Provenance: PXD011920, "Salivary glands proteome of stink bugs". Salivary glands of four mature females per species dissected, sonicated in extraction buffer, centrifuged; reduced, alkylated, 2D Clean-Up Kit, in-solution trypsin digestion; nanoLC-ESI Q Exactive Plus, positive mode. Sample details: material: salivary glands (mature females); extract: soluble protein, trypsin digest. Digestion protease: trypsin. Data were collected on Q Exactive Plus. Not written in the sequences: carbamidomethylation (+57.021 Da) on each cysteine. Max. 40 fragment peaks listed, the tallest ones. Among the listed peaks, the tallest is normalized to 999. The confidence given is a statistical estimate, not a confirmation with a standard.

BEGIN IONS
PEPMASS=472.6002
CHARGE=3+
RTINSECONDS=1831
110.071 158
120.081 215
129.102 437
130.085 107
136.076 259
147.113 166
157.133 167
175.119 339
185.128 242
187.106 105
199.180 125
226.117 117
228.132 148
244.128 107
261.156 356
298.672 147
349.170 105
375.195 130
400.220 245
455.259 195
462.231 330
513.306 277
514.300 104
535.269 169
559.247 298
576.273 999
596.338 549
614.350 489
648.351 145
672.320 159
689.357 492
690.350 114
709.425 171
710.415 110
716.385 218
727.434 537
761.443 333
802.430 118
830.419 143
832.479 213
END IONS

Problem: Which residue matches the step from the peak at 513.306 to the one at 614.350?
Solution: Peak-to-peak difference 101.044; matches threonine (T), residue mass 101.048.

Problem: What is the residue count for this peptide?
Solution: Its length is 13 residues.

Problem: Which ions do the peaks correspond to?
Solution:
129.102	y1-18
130.085	y1-17
147.113	y1
228.132	int(LN)
244.128	y2-17
261.156	y2
298.672	b6-18(2+)
375.195	y3
400.220	b4
462.231	y4
513.306	b5
559.247	y5-17
576.273	y5
596.338	b6-18
614.350	b6
672.320	y6-17
689.357	y6
709.425	b7-18
710.415	b7-17
727.434	b7
802.430	y7

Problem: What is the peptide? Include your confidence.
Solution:
1. KGDVLTLLNSNNK	99%

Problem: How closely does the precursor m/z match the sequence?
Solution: By calculation the m/z is 472.5999, which means an error of +0.5 ppm.

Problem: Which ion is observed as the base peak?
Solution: Ion y5 is the peak at m/z 576.273: the last 5 residues (NSNNK), charge 1+.